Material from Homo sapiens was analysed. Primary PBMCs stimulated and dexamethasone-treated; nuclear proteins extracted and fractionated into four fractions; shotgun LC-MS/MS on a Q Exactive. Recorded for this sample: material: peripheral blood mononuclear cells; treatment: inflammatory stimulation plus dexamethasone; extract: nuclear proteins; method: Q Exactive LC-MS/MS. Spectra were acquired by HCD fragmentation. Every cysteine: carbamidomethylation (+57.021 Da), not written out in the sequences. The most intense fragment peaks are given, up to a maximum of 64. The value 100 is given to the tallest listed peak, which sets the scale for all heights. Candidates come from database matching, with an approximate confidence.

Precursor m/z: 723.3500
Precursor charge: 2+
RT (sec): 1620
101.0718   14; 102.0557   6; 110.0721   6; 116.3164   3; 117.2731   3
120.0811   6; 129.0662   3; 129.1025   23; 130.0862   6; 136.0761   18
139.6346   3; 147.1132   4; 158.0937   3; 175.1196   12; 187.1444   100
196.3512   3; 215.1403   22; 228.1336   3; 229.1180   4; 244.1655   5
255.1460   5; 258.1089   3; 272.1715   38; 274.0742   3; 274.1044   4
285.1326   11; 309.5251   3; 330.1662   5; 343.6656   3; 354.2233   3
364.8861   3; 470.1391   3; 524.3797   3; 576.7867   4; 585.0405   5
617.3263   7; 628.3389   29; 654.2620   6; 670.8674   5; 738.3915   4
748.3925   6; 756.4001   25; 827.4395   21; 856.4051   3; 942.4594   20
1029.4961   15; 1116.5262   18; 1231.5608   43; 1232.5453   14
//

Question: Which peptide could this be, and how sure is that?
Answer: TLDSSDAQGGLEPR, 99%

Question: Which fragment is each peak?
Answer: 101.0718 = immonium Q | 102.0557 = immonium E | 158.0937 = y(1)-NH3 | 175.1196 = y(1) | 187.1444 = a(2) | 215.1403 = b(2) | 228.1336 = internal GGL | 229.1180 = internal LD | 255.1460 = y(2)-NH3 | 272.1715 = y(2) | 274.1044 = internal SDA | 330.1662 = b(3) | 628.3389 = y(6) | 738.3915 = y(7)-H2O | 756.4001 = y(7) | 827.4395 = y(8) | 942.4594 = y(9) | 1029.4961 = y(10) | 1116.5262 = y(11) | 1231.5608 = y(12)

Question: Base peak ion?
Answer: m/z 187.1444 is a(2): the first 2 residues (TL), charge 1+, minus CO.

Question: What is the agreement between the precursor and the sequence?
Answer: A theoretical m/z of 723.3470 puts the error at +4.2 ppm.